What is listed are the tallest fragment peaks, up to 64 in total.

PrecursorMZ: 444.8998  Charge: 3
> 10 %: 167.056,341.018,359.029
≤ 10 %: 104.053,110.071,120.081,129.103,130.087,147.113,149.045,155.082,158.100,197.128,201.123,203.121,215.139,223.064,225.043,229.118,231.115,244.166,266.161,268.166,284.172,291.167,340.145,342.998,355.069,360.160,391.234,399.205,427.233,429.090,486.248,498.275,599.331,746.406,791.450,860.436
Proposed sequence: MVEINFLCVHK [near certain, 99%]
Mods: none | Molecular formula: C60H97N15O15S2 | Explained intensity: 20% | Cleavages seen: 8 of 10
Explained peaks: immonium M at 104.05, immonium H at 110.07, immonium F at 120.08, y(1)-18 at 129.10, y(1)-17 at 130.09, y(1) at 147.11, a(2) at 203.12, b(2) at 231.12, y(2)-18 at 266.16, y(2) at 284.17, b(3) at 360.16, y(4) at 486.25, y(5) at 599.33, y(6) at 746.41, y(7) at 860.44

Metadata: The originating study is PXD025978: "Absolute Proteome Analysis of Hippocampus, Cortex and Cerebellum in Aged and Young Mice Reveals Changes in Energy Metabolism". The sample analysed here came from Mus musculus. Recorded for this sample: strain: C57BL/10J; extract: SDS lysate, MED FASP LysC and trypsin digest. The proteins were cleaved with trypsin. Instrument used: Q Exactive HF. Fragmentation used: HCD.